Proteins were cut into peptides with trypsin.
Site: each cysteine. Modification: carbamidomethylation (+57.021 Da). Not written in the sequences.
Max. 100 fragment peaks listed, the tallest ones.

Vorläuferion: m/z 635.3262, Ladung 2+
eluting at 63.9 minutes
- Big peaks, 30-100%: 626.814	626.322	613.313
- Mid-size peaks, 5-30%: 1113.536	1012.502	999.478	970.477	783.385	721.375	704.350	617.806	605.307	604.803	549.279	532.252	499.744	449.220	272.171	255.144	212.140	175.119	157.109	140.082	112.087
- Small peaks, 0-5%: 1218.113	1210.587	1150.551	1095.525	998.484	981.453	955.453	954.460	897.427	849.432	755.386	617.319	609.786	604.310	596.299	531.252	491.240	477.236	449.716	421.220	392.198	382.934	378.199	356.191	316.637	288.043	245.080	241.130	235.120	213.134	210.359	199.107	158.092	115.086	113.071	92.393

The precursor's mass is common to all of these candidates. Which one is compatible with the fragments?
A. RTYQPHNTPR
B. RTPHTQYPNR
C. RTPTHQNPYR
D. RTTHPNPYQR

Pick A, RTYQPHNTPR. How many b and y ions does each candidate match? 15 for A, 7 for B, 6 for C and 4 for D.

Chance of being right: 99%
Identified fragments: 112.09 -> imm. R-NH3; 157.11 -> y1-H2O; 158.09 -> y1-NH3; 175.12 -> y1; 199.11 -> internal TP; 235.12 -> internal PH; 241.13 -> b2-NH3; 255.14 -> y2-NH3; 272.17 -> y2; 356.19 -> y3-NH3; 392.20 -> b6 2+; 421.22 -> b3; 449.22 -> b7 2+; 499.74 -> b8 2+; 532.25 -> b4-NH3; 549.28 -> b4; 626.32 -> precursor-H2O 2+; 626.81 -> precursor-NH3 2+; 704.35 -> y6-NH3; 721.38 -> y6; 783.39 -> b6; 849.43 -> y7; 897.43 -> b7; 981.45 -> b8-NH3; 998.48 -> b8; 1012.50 -> y8; 1095.53 -> b9; 1113.54 -> y9